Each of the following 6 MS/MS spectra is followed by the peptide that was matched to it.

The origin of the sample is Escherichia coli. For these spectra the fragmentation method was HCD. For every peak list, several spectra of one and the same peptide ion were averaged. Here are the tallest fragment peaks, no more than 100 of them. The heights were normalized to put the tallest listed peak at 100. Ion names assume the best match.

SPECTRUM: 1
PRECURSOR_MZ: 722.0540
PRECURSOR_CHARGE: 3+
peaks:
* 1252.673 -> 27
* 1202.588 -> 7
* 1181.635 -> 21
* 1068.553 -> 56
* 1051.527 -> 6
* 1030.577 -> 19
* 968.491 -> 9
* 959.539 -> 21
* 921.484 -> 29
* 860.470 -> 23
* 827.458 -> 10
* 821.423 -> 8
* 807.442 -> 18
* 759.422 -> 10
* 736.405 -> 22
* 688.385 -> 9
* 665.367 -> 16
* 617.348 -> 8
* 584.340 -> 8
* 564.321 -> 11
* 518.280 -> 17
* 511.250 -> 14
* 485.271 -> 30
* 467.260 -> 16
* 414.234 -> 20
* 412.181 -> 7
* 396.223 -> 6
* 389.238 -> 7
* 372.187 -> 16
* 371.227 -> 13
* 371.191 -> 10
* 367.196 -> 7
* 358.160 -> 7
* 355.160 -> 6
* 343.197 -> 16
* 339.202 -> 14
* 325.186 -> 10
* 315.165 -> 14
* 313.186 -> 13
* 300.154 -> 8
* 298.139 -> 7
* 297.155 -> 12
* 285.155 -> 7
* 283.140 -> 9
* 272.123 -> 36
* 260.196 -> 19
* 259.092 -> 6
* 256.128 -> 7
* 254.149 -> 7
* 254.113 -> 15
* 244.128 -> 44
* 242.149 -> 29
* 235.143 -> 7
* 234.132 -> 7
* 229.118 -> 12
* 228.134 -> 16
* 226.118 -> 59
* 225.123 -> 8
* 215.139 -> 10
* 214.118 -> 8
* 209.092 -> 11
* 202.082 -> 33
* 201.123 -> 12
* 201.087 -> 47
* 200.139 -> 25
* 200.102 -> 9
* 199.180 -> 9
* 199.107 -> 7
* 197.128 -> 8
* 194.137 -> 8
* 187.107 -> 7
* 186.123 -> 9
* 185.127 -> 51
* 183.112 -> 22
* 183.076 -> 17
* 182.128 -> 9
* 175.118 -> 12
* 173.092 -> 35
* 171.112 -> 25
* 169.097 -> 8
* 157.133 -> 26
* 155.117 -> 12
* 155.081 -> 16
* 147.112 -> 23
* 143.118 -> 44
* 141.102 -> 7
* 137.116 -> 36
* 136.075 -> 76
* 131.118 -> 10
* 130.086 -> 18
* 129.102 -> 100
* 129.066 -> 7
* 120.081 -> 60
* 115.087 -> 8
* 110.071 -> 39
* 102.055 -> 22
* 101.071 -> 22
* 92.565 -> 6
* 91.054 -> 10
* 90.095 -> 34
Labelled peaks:
* 185.127 = y_1 +R[+10.0083]
* 300.154 = y_2 +D
* 371.191 = y_3 +A
* 564.321 = y_5 +GK[+8.0142]
* 665.367 = y_6 +T
* 736.405 = y_7 +A
* 807.442 = y_8 +A
* 921.484 = y_9 +N
* 1068.553 = y_10 +F
* 1181.635 = y_11 +I
* 1252.673 = y_12 +A
* 201.087 = b_2 +EA
* 272.123 = b_3 +A
* 1051.527 = y_10-NH3
* 183.076 = b_2-H2O
* 254.113 = b_3-H2O
* 367.196 = b_4-H2O
* 102.055 = a_1
* 173.092 = a_2
* 244.128 = a_3
* 285.155 = internal NVA
* 297.155 = internal QVS-H2O
* 313.186 = internal AIQ
* 315.165 = internal QVS
* 372.187 = internal SNVA
* 101.071 = immonium Q
* 120.081 = immonium F
Rank 1: EAAIQVSNVAIFNAATGK[+8.0142]ADR[+10.0083] (confidence 99%)
Elemental formula: C80[13C]12H152N22[15N]6O31
Theoretical neutral mass: 2163.1403 Da
Order not shown by the fragments: E1-A2, I4-V9, G17-K18

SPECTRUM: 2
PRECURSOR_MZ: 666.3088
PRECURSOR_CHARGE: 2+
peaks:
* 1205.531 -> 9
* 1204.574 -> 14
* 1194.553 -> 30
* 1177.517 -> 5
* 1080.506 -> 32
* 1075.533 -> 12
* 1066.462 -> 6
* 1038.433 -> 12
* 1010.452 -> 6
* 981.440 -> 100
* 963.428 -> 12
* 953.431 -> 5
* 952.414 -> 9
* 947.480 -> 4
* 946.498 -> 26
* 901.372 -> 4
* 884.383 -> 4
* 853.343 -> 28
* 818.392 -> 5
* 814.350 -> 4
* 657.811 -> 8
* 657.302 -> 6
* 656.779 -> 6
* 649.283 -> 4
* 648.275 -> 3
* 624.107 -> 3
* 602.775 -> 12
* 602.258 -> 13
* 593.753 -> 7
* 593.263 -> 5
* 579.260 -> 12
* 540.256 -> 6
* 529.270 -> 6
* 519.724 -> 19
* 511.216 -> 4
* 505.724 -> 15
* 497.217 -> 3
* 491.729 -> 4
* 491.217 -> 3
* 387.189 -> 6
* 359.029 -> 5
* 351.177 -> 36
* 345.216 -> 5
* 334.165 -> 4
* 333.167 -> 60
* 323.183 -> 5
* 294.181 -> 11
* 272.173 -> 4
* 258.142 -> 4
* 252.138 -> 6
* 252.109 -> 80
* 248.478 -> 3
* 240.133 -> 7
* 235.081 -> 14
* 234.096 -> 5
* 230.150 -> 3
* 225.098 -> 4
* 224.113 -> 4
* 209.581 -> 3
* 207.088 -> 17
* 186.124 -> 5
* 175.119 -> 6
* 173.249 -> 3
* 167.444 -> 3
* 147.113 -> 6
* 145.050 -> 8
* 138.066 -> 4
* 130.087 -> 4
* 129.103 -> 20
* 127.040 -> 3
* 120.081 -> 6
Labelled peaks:
* 147.113 = y_1 +K
* 294.181 = y_2 +F
* 884.383 = y_8
* 981.440 = y_9 +P
* 491.217 = y_9²⁺
* 1080.506 = y_10 +V
* 1194.553 = y_11 +N
* 252.109 = b_2 +HN
* 351.177 = b_3 +V
* 814.350 = b_8
* 901.372 = b_9 +S
* 1038.433 = b_10 +H
* 519.724 = b_10²⁺
* 593.263 = b_11²⁺ +F
* 129.103 = y_1-H2O
* 130.087 = y_1-NH3
* 963.428 = y_9-H2O
* 1177.517 = y_11-NH3
* 234.096 = b_2-H2O
* 235.081 = b_2-NH3
* 333.167 = b_3-H2O
* 511.216 = b_10-NH3²⁺
* 224.113 = a_2
* 323.183 = a_3
* 1010.452 = a_10
* 657.302 = precursor-H2O²⁺
* 207.088 = internal SH-H2O
* 225.098 = internal SH
* 120.081 = immonium F
* 334.165 = b_3-H2O M+1
* 657.811 = precursor-H2O²⁺ M+1
Rank 1: HNVPAGSESHFK plus a sodium ion in place of a proton (+21.982 Da), site not determined (confidence 99%)

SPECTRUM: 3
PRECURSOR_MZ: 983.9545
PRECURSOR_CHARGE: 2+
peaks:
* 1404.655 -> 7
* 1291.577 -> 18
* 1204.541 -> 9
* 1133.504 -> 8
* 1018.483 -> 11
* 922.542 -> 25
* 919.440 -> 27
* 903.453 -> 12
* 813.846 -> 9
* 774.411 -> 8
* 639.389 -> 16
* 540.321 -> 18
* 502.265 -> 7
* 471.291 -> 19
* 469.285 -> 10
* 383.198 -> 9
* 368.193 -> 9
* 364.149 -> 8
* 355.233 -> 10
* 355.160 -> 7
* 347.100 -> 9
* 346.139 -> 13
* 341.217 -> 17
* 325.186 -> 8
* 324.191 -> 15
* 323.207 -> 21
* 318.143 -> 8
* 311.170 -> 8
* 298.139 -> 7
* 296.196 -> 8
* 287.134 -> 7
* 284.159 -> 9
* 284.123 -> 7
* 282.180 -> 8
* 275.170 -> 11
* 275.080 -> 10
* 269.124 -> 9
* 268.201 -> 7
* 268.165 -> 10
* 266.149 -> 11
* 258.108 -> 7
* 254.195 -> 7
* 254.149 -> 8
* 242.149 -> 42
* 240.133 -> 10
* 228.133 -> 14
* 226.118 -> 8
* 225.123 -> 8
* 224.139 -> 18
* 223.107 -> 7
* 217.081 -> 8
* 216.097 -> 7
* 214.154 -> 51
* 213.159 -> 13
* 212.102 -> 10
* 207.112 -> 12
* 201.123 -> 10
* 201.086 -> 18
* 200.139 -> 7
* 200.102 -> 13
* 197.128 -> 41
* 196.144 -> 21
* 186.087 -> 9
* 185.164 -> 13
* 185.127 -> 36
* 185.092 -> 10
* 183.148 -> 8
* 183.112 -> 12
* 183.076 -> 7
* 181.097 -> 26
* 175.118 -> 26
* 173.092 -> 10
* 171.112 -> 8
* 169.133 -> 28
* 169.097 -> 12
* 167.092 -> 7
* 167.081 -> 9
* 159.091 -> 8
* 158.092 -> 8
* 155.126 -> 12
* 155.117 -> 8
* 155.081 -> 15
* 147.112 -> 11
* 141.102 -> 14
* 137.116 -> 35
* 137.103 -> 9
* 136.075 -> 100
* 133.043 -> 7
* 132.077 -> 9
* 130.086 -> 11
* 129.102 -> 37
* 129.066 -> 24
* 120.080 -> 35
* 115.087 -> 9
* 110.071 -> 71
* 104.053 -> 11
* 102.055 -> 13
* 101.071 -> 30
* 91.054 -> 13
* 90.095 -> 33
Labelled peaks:
* 185.127 = y_1 +R[+10.0083]
* 355.233 = y_3 +AV
* 774.411 = y_7
* 903.453 = y_8 +E
* 1018.483 = y_9 +D
* 1133.504 = y_10 +D
* 1204.541 = y_11 +A
* 1291.577 = y_12 +S
* 1404.655 = y_13 +L
* 919.440 = y_17²⁺
* 201.086 = b_2 +EA
* 364.149 = b_3 +Y
* 183.076 = b_2-H2O
* 346.139 = b_3-H2O
* 102.055 = a_1
* 173.092 = a_2
* 101.071 = immonium Q
* 120.080 = immonium F
* 136.075 = immonium Y
Rank 1: EAYAQLSADDENASFAVR[+10.0083] (confidence 99%)
Elemental formula: C77[13C]6H125N19[15N]4O32
Theoretical neutral mass: 1965.8944 Da
Order not shown by the fragments: A4-Q5, N12-F15, A16-V17

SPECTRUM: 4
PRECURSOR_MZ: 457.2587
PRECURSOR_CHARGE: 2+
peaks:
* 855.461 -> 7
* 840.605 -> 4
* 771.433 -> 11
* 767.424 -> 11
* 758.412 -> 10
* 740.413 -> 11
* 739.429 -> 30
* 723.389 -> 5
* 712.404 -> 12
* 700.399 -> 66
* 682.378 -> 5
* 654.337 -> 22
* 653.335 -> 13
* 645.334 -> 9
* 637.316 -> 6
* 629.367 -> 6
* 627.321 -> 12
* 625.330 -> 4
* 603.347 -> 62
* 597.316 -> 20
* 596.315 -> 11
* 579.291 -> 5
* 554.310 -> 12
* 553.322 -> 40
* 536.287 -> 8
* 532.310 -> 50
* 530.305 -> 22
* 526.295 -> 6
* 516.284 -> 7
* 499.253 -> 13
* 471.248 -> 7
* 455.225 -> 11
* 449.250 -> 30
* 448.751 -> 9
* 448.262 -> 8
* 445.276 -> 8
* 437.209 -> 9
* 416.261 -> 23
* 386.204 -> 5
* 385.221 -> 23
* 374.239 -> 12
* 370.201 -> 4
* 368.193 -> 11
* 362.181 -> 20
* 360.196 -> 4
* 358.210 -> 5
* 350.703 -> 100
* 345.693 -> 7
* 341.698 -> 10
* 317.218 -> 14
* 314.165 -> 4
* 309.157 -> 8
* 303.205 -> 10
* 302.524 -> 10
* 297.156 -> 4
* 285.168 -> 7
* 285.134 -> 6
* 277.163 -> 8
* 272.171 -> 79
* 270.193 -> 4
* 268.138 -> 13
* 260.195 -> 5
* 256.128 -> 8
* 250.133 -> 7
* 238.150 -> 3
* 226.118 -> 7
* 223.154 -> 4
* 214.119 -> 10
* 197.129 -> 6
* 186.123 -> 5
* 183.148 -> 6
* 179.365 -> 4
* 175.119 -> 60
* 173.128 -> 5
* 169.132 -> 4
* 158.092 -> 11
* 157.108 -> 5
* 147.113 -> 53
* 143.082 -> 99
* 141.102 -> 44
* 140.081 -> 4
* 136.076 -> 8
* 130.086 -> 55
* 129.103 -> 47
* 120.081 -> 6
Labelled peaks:
* 147.113 = y_1 +K
* 303.205 = y_3 +GV
* 374.239 = y_4 +A
* 445.276 = y_5 +A
* 532.310 = y_6 +S
* 603.347 = y_7 +A
* 700.399 = y_8 +P
* 350.703 = y_8²⁺
* 771.433 = y_9 +A
* 143.082 = b_2 +AA
* 214.119 = b_3 +A
* 129.103 = y_1-H2O
* 130.086 = y_1-NH3
* 341.698 = y_8-H2O²⁺
* 186.123 = a_3
* 448.751 = precursor-NH3²⁺
* 256.128 = internal PAS
* 455.225 = internal PASAAG
Rank 1: AAAPASAAGVK (confidence 99%)
Elemental formula: C39H68N12O13
Theoretical neutral mass: 912.5029 Da
Order not shown by the fragments: G9-V10

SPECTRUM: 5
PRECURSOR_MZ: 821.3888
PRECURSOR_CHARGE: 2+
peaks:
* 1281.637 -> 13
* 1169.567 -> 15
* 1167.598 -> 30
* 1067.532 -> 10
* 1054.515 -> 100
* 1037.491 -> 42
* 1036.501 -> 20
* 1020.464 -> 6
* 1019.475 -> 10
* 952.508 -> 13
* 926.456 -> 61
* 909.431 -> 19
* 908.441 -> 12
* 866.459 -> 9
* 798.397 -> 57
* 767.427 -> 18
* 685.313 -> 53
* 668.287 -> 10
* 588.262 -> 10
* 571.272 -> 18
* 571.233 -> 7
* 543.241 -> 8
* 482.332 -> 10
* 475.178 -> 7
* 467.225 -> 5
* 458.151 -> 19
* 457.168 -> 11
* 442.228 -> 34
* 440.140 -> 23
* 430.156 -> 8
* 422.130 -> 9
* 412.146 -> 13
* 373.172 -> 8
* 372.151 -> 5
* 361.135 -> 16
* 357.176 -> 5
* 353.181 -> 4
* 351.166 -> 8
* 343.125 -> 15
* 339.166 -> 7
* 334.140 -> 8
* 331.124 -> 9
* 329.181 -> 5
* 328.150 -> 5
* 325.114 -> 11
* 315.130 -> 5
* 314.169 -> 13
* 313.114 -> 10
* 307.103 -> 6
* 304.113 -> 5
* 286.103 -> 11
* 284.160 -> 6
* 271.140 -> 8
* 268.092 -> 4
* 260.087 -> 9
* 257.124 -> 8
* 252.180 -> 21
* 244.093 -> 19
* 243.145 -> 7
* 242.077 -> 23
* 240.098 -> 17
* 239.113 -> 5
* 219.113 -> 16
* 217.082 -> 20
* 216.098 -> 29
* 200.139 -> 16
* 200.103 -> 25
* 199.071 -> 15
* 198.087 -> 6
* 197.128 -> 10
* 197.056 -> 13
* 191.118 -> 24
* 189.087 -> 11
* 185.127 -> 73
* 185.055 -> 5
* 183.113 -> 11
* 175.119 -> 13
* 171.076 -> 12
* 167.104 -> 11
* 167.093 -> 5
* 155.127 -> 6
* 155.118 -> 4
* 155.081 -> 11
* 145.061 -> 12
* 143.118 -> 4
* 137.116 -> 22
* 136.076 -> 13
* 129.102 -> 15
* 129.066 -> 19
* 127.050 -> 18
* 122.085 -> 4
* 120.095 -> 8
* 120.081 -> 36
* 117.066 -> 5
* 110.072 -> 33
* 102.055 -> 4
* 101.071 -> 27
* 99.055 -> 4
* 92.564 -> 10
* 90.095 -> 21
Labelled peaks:
* 185.127 = y_1 +R[+10.0083]
* 314.169 = y_2 +E
* 442.228 = y_3 +Q
* 571.272 = y_4 +E
* 685.313 = y_5 +N
* 798.397 = y_6 +L
* 926.456 = y_7 +Q
* 1054.515 = y_8 +Q
* 1167.598 = y_9 +I
* 1281.637 = y_10 +N
* 145.061 = b_2 +GS
* 260.087 = b_3 +D
* 361.135 = b_4 +T
* 475.178 = b_5 +N
* 588.262 = b_6 +I
* 668.287 = y_5-NH3
* 908.441 = y_7-H2O
* 909.431 = y_7-NH3
* 1036.501 = y_8-H2O
* 1037.491 = y_8-NH3
* 127.050 = b_2-H2O
* 242.077 = b_3-H2O
* 343.125 = b_4-H2O
* 457.168 = b_5-H2O
* 458.151 = b_5-NH3
* 571.233 = b_6-NH3
* 117.066 = a_2
* 189.087 = internal DT-CO
* 198.087 = internal TN-H2O
* 199.071 = internal DT-H2O
* 216.098 = internal TN
* 217.082 = internal DT
* 244.093 = internal NE
* 257.124 = internal QQ
* 286.103 = internal SDT-H2O
* 304.113 = internal SDT
* 313.114 = internal DTN-H2O
* 329.181 = internal TNI
* 331.124 = internal DTN
* 339.166 = internal LNE-H2O
* 357.176 = internal LNE
* 372.151 = internal NEQ
* 101.071 = immonium Q
* 102.055 = immonium E
Rank 1: GSDTNIQQLNEQER[+10.0083] (confidence 99%)
Elemental formula: C58[13C]6H106N18[15N]4O28
Theoretical neutral mass: 1640.7630 Da
Order not shown by the fragments: G1-S2

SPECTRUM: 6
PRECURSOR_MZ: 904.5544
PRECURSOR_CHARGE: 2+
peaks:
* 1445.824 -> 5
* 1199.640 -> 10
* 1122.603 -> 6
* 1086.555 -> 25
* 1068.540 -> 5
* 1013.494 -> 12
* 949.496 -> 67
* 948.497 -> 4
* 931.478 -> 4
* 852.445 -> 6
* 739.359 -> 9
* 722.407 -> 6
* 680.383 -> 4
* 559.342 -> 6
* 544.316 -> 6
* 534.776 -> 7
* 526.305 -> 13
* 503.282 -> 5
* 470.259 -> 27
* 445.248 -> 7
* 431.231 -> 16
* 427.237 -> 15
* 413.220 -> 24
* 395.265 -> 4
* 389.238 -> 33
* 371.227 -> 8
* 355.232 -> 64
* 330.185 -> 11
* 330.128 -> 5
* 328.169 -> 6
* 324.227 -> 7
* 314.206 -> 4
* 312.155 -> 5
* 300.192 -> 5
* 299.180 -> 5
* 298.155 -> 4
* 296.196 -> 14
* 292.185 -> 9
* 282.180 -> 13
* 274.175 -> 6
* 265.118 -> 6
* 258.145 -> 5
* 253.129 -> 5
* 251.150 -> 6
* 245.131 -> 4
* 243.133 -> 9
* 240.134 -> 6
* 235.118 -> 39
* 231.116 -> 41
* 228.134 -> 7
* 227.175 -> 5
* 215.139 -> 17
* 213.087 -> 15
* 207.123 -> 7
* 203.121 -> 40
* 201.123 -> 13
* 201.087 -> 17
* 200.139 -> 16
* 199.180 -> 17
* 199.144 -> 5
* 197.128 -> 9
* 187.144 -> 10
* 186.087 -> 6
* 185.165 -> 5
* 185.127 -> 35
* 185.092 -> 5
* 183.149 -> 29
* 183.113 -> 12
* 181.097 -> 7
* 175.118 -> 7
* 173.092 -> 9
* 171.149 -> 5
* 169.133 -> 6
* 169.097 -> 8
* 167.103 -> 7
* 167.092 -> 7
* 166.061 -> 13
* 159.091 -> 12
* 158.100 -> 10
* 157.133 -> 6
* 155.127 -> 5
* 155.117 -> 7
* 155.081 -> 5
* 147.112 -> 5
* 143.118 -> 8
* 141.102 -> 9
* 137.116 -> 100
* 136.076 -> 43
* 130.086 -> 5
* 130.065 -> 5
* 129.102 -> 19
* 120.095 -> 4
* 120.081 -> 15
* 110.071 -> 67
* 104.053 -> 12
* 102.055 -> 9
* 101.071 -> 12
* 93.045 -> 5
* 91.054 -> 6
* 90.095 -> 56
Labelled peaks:
* 155.127 = y_1 +K[+8.0142]
* 292.185 = y_2 +H
* 389.238 = y_3 +P
* 559.342 = y_5 +GL
* 722.407 = y_6 +Y
* 1122.603 = y_10
* 1445.824 = y_13 +PLL
* 227.175 = b_2 +LI
* 137.116 = y_1-H2O
* 274.175 = y_2-H2O
* 371.227 = y_3-H2O
* 199.180 = a_2
* 102.055 = immonium E
* 110.071 = immonium H
* 136.076 = immonium Y
Rank 1: LIK[+8.0142]PLLGTLEYGLPHK[+8.0142] (confidence 90%)
Elemental formula: C74[13C]12H142N16[15N]4O21
Theoretical neutral mass: 1807.0942 Da
Order not shown by the fragments: P4-L6, G7-E10, G12-L13